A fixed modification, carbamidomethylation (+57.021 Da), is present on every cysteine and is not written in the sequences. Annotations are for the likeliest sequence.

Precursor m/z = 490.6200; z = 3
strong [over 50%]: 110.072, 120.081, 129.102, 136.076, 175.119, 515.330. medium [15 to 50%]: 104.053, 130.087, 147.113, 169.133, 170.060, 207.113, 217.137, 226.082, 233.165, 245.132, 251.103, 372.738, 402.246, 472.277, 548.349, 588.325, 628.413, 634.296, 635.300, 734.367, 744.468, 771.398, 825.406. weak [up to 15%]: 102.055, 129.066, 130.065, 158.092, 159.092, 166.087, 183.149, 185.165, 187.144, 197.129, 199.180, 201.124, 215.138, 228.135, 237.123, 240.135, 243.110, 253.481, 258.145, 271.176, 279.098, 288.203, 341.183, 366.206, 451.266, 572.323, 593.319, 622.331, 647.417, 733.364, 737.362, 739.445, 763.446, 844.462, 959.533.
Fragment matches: 175.119 -> y1 +R, 288.203 -> y2 +I, 402.246 -> y3 +N, 515.330 -> y4 +I, 628.413 -> y5 +L, 258.145 -> b2 +KE, 472.277 -> b4 +TL, 158.092 -> y1-NH3, 271.176 -> y2-NH3, 739.445 -> y6-NH3, 240.135 -> b2-H2O, 341.183 -> b3-H2O, 825.406 -> b7-NH3, 102.055 -> imm. E
Proposed sequence: KETLQNQLINIR (99%)
Formula: C63H112N20O20; Calculated monoisotopic mass: 1468.8362 Da; Mass error: +1.4 ppm; Explained intensity: 28%; Bonds covered: 7 of 11; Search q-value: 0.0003; Measured neutral mass: 1468.838 Da; Order not fixed by the main ion series: K1-E2, T3-L4, Q5-Q7

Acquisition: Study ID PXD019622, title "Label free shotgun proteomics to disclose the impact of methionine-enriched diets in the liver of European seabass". Taxon: Dicentrarchus labrax. Recorded for this sample: material: liver; time: 85 days of feeding. Proteins were subjected to digestion with trypsin. Acquired on Q Exactive.